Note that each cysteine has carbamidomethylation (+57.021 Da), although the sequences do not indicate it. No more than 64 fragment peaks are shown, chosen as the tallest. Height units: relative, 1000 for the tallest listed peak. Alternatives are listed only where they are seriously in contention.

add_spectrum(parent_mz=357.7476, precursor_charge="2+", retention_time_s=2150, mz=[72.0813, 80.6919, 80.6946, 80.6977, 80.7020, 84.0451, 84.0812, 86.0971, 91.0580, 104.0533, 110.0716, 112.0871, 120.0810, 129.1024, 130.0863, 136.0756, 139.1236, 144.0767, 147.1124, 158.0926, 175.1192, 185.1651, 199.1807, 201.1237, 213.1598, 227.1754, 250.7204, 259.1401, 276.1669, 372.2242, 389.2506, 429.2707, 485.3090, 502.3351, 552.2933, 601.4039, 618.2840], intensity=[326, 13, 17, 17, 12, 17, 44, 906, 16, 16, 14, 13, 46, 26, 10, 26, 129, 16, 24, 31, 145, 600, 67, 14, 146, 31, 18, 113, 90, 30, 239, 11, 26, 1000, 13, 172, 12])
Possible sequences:
#1 LVGKVAK (prob. 70%)
Precursor neutral mass: 713.481 Da
Identified fragments:
72.0813 immonium V
84.0812 immonium K-17
86.0971 immonium L/I
129.1024 y1-18
130.0863 y1-17
147.1124 y1
185.1651 a2
201.1237 y2-17
213.1598 b2
485.3090 y5-17
502.3351 y5
601.4039 y6

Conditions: In terms of species, the sample is from Schistosoma mansoni. Sample details: material: esophageal fragment; time: adult, 45 days after mouse infection. Peptides were produced with trypsin as the protease.